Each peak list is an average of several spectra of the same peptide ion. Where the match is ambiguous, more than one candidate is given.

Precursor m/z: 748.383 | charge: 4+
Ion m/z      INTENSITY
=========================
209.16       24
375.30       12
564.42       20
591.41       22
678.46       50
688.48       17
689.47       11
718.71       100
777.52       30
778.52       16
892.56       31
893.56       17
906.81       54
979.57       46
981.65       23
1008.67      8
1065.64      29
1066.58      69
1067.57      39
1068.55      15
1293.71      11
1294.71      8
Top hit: HAELLALPPHGAEVYVGGLSSDVSSEDLK [good]
Mods: none
Elemental formula: C132H208N34O45
Theoretical neutral mass: 2989.5033 Da
Matched intensity: 82%
Backbone bonds with an ion: 12 of 28
Order not fixed by the main ion series: H1-A2, E3-L5, A6-V14, Y15-V16, S25-E26, D27-K29
Identified fragments: b2 = 209.16; y3 = 375.30; b5 = 564.42; y5 = 591.41; y6 = 678.46; b14++ = 718.71; y7 = 777.52; y8 = 892.56; y8 iso1 = 893.56; b18++ = 906.81; y9 = 979.57; y10 = 1066.58; y10 iso1 = 1067.57; y13 = 1293.71; y13 iso1 = 1294.71

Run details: In terms of species, the sample is from Zea mays. The data were collected using HCD fragmentation. Low-resolution MS/MS; allow 0.5 m/z on fragment masses.